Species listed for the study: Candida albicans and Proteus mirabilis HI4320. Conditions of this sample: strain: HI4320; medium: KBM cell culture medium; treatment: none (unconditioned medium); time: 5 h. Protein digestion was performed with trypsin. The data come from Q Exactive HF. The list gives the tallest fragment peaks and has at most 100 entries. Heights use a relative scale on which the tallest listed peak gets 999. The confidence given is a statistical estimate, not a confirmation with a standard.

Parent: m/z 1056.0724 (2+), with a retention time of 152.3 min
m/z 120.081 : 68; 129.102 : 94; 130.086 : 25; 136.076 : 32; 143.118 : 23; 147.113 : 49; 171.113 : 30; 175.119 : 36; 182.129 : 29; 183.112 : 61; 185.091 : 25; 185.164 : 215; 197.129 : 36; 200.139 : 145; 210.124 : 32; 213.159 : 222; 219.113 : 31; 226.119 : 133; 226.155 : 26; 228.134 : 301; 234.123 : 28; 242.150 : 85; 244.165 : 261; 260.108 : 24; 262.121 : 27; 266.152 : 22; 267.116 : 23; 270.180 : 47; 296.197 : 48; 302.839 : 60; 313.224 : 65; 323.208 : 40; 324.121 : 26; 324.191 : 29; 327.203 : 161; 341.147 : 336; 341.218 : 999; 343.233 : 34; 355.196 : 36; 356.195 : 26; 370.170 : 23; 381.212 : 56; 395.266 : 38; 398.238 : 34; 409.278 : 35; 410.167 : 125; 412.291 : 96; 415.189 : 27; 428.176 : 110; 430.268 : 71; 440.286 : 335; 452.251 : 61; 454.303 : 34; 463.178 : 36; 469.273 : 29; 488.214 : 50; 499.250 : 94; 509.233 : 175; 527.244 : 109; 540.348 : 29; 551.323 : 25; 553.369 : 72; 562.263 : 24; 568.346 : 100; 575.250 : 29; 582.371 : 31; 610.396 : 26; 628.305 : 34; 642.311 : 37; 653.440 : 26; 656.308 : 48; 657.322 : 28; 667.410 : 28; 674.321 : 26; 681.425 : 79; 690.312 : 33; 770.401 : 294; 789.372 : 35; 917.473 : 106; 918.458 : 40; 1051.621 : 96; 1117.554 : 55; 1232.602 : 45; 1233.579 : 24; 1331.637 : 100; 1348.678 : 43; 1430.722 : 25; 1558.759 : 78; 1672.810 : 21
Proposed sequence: IVQVIGAVVDAEFPQDSVPK, 99%
PTMs: none; Formula: C96H155N23O30; Calculated mass: 2110.1310 Da; Precursor error: -0.4 ppm; Share of listed intensity explained: 72%; Bonds covered: 14 of 19; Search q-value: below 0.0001; Source protein: ATP synthase subunit beta (atpD, B4F0E7); Precursor neutral mass: 2110.130 Da
Annotated peaks:
| m/z | ion |
|---|---|
| 120.081 | imm(F) |
| 129.102 | y1-H2O |
| 130.086 | y1-NH3 |
| 143.118 | int(IG-CO) |
| 147.113 | y1 |
| 171.113 | int(IG) |
| 185.164 | a2 |
| 197.129 | int(VP) |
| 200.139 | int(VQ-CO) |
| 213.159 | b2 |
| 226.119 | int(PQ) |
| 226.155 | y2-H2O |
| 228.134 | int(VQ) |
| 242.150 | int(IGA) |
| 244.165 | y2 |
| 270.180 | int(VIG) |
| 313.224 | a3 |
| 323.208 | b3-H2O |
| 324.191 | b3-NH3 |
| 327.203 | int(VQV) |
| 341.147 | int(PQD) |
| 341.218 | b3 |
| 343.233 | y3 |
| 398.238 | int(QVIG) |
| 412.291 | a4 |
| 428.176 | int(PQDS) |
| 430.268 | y4 |
| 440.286 | b4 |
| 463.178 | int(DAEF) |
| 488.214 | int(FPQD) |
| 527.244 | int(PQDSV) |
| 553.369 | b5 |
| 610.396 | b6 |
| 657.322 | y12-H2O++ |
| 681.425 | b7 |
| 770.401 | y7 |
| 917.473 | y8 |
| 1117.554 | y10 |
| 1331.637 | y12 |
| 1430.722 | y13 |
| 1558.759 | y15 |